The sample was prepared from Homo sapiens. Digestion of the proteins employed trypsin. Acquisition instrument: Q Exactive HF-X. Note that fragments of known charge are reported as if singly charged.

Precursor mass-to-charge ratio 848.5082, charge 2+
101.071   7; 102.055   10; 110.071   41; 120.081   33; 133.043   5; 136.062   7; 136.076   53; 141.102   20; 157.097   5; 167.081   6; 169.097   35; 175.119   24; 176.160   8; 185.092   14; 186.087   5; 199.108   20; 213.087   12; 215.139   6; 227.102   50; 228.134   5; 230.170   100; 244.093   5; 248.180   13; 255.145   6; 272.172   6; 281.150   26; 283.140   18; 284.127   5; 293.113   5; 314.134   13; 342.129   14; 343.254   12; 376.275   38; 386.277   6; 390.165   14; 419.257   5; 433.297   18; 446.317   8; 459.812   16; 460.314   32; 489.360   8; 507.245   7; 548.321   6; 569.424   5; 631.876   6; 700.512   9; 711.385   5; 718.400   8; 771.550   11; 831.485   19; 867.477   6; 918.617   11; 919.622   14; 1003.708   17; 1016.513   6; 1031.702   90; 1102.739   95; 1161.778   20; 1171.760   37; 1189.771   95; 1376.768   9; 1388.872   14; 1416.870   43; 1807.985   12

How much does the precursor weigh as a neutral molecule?
(m/z − 1.00728) × 2 = 1695.002 Da.

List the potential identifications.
{"[TMT6plex]-LK[TMT6plex]AFLASPEYV": "99%"}

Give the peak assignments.
281.150 y2; 507.245 y4; 343.254 b1; 700.512 b2; 771.550 b3; 918.617 b4; 1031.702 b5; 1102.739 b6; 1189.771 b7; 1171.760 b7-H2O; 1003.708 a5; 1161.778 a7; 314.134 internal SPE; 390.165 internal PEY; 102.055 Imm-E; 120.081 Imm-F; 136.076 Imm-Y; 230.170 whole tag

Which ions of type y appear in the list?
y2 and y4.

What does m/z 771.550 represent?
The peak at m/z 771.550 belongs to b3, i.e. the first 3 residues (LKA), charge 1+.